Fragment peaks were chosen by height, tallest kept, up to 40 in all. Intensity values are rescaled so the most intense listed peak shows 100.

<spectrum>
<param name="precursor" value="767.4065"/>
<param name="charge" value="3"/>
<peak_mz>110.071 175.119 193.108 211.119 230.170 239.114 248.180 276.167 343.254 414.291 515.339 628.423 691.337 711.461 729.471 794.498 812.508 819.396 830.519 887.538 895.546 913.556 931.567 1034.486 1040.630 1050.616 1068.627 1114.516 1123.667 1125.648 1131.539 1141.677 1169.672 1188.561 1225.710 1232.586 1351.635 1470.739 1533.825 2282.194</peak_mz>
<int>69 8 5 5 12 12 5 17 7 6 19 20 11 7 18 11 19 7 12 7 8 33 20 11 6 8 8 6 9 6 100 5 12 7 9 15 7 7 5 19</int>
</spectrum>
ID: [TMT6plex]-IATITTTHTPSQQGTQETR (confident, 99%)
PTMs: a TMT 6/10/11-plex tag on the N-terminus | Formula: C93[13C]4H163N28[15N]O35 | Precursor mass error: +0.3 ppm | Source protein: Membrane-associated guanylate kinase, WW and PDZ domain-containing protein 1 (MAGI1, Q96QZ7) | Position in protein: 1108-1126 | Species: Homo sapiens | Observed mass: 2299.198 Da | Residues the ladder does not order: S11-Q12, G14-E17
What each peak is: y(10) = 1131.54, imm H = 110.07, b(7)-H2O = 913.56, b(4) = 628.42, b(7) = 931.57, b(6)-H2O = 812.51, b(3) = 515.34, b(5) = 729.47, y(2) = 276.17, y(11) = 1232.59, b(6) = 830.52, cleaved tag = 230.17, b(9) = 1169.67, int(TH) = 239.11, y(6) = 691.34, y(9) = 1034.49, b(8)-H2O = 1050.62, y(1) = 175.12, b(8) = 1068.63, y(7) = 819.40, y(12)-H2O = 1351.64, b(5)-H2O = 711.46, b(1) = 343.25, y(10)-NH3 = 1114.52, a(8) = 1040.63, b(2) = 414.29, int(TH-CO) = 211.12, a(9) = 1141.68

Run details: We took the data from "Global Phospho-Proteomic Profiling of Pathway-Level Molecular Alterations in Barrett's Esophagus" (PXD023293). The sample originates from Homo sapiens. Sample details: material: esophageal biopsy; multiplexed: Barrett's esophagus, paired adjacent normal and non-Barrett's control biopsies. The enzyme used for digestion was trypsin. The instrument used was Q Exactive HF-X. Fragment m/z values are singly charged equivalents where a charge could be assigned, and as recorded otherwise.